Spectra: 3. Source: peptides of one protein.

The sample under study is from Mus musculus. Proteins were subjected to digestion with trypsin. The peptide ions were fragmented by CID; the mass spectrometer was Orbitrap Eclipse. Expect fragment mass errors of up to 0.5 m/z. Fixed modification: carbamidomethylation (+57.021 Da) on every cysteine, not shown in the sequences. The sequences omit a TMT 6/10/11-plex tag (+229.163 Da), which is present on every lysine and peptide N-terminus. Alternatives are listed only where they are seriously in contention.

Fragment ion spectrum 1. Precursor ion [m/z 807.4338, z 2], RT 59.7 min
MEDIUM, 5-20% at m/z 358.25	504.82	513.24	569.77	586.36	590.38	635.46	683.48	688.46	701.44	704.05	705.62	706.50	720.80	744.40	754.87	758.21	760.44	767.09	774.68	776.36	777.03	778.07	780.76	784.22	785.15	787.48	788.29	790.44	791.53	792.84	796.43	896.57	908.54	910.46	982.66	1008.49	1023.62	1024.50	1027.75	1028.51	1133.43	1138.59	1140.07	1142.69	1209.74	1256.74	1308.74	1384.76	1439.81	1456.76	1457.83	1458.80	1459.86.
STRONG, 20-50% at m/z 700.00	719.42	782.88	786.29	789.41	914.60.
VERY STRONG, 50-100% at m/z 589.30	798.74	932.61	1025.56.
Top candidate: QNNNPLDLAVMR 99%
What each peak is: 1025.56 [b7], 589.30 [y5], 798.74 [precursor-H2O(2+)], 914.60 [y8], 1256.74 [y11], 590.38 [y5 isotope], 910.46 [b6], 1008.49 [b7-NH3], 1439.81 [b11], 1209.74 [b9], 1138.59 [b8], 1308.74 [b10], 1028.51 [y9], 586.36 [b3], 683.48 [b4-NH3], 1142.69 [y10], 896.57 [y8-H2O], 358.25 [b1]

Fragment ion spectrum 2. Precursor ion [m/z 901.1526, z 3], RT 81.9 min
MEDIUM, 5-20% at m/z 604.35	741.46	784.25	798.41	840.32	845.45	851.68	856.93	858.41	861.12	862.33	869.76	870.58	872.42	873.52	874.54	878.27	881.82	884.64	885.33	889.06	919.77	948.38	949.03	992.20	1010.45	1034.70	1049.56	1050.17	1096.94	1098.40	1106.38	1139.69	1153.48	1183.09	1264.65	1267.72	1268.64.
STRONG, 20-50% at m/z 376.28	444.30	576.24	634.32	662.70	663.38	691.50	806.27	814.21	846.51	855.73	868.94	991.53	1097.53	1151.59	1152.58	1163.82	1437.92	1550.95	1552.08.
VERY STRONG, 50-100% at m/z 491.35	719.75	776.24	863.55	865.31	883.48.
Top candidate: DVPSLGVLQEGLLCQGDSLDK 99%
What each peak is: 776.24 [b13(2+)], 719.75 [b12(2+)], 863.55 [y6], 491.35 [y2], 1151.59 [y8], 662.70 [b11(2+)], 376.28 [y1], 1163.82 [b20(2+)], 1550.95 [b13], 444.30 [b2], 634.32 [b10(2+)], 1552.08 [b13 isotope], 846.51 [y13(2+) or y6-NH3], 991.53 [y7], 691.50 [y4], 1437.92 [b12], 604.35 [y3], 1106.38 [b19(2+)], 741.46 [b5], 798.41 [b6], 1049.56 [b18(2+)], 1264.65 [y9], 1267.72 [b10], 1268.64 [b10 isotope], 845.45 [y6-H2O]

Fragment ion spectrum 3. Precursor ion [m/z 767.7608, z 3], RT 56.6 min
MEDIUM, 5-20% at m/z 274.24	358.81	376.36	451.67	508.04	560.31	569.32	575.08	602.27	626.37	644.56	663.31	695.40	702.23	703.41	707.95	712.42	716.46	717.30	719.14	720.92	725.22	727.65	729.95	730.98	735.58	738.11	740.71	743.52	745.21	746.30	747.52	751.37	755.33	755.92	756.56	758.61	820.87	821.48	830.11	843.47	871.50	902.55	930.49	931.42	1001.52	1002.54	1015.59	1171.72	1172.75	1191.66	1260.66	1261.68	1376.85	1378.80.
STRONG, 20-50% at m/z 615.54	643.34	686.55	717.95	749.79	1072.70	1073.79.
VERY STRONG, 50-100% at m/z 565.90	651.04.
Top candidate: KEGEIDVAASSIPELER 99%
What each peak is: 565.90 [b6(2+)], 651.04 [b8(2+)], 686.55 [b9(2+)], 615.54 [b7(2+)], 1072.70 [y10], 643.34 [y5], 1073.79 [y10 isotope], 1001.52 [y9], 1171.72 [y11], 451.67 [b4(2+)], 930.49 [y8], 729.95 [b10(2+)], 843.47 [y7], 720.92 [b10-H2O(2+)], 902.55 [b4], 716.46 [b2], 755.92 [y14-H2O(2+)], 1172.75 [y11 isotope], 1002.54 [y9 isotope], 931.42 [y8 isotope], 358.81 [b2(2+)], 830.11 [b12(2+)], 626.37 [y5-NH3], 1015.59 [b5]

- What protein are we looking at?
  Bromodomain adjacent to zinc finger domain protein 2A (Baz2a, Q91YE5).